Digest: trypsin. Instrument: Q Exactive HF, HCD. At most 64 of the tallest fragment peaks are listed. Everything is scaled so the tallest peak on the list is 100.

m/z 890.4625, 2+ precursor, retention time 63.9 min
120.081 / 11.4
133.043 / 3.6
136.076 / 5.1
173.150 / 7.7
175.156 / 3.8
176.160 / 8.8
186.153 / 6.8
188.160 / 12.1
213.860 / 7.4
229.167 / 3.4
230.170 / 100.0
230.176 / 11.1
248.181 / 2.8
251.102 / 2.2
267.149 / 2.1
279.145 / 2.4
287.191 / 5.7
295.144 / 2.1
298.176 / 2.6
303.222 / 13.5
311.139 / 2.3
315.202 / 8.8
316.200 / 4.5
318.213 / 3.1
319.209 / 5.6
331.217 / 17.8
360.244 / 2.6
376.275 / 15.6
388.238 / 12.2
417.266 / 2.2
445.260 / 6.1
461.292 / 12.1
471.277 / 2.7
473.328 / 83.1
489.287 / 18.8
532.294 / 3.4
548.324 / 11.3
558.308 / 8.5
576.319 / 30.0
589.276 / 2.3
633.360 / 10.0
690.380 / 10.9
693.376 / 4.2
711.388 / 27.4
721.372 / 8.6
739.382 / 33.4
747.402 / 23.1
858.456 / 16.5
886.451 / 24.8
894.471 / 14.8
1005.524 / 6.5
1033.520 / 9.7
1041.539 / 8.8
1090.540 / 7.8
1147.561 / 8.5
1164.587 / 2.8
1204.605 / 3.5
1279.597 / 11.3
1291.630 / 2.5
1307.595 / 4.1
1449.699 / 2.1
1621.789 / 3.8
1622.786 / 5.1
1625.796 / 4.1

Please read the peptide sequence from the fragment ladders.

A precursor at m/z 890.4625 with charge 2+ means a neutral mass of 1778.910 Da.

Stepping through the y ions from the C-terminus, beginning from water plus a proton (19.018):
y1 376.275: +357.257 = K(+229.16)
y2 473.328: +97.053 = P
y3 633.360: +160.032 = C(+57.02)
y4 690.380: +57.020 = G
y5 747.402: +57.022 = G
y6 894.471: +147.069 = F
y7 1041.539: +147.068 = F
y8 1204.605: +163.066 = Y
y9 1291.630: +87.025 = S
y11 1449.699: +158.069 = maybe A + S, or G + T; order not shown
From the final y ion to the whole peptide (MH+): 330.22 = T with the terminal +229.16

b series, reading in from the N-terminus, initial value a proton (1.007):
b1 331.217: +330.210 = T with the terminal +229.16
b2 388.238: +57.021 = G
b3 489.287: +101.049 = T
b4 576.319: +87.032 = S
b5 739.382: +163.063 = Y
b6 886.451: +147.069 = F
b7 1033.520: +147.069 = F
b8 1090.540: +57.020 = G
b9 1147.561: +57.021 = G
b10 1307.595: +160.034 = C(+57.02)
Remainder from the last b ion to MH+ minus water: 454.31 = maybe K(+229.16) + P; order not shown

matched_peptide = (tmt)-TGTSYFFGGC(cam)PK(tmt); calculated_mass = 1778.907 Da.

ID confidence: almost certain, 99%
Matched peaks: [(120.08, "imm(F)"), (133.04, "imm(C(cam))"), (136.08, "imm(Y)"), (230.17, "tag ion"), (251.10, "int(SY)"), (267.15, "int(FF-CO)"), (295.14, "int(FF)"), (303.22, "a(1)"), (311.14, "int(YF)"), (331.22, "b(1)"), (360.24, "a(2)"), (376.28, "y(1)"), (388.24, "b(2)"), (461.29, "a(3)"), (471.28, "b(3)-H2O"), (473.33, "y(2)"), (489.29, "b(3)"), (548.32, "a(4)"), (558.31, "b(4)-H2O"), (576.32, "b(4)"), (633.36, "y(3)"), (690.38, "y(4)"), (711.39, "a(5)"), (721.37, "b(5)-H2O"), (739.38, "b(5)"), (747.40, "y(5)"), (858.46, "a(6)"), (886.45, "b(6)"), (894.47, "y(6)"), (1005.52, "a(7)"), (1033.52, "b(7)"), (1041.54, "y(7)"), (1090.54, "b(8)"), (1147.56, "b(9)"), (1204.61, "y(8)"), (1279.60, "a(10)"), (1291.63, "y(9)"), (1307.60, "b(10)"), (1449.70, "y(11)")]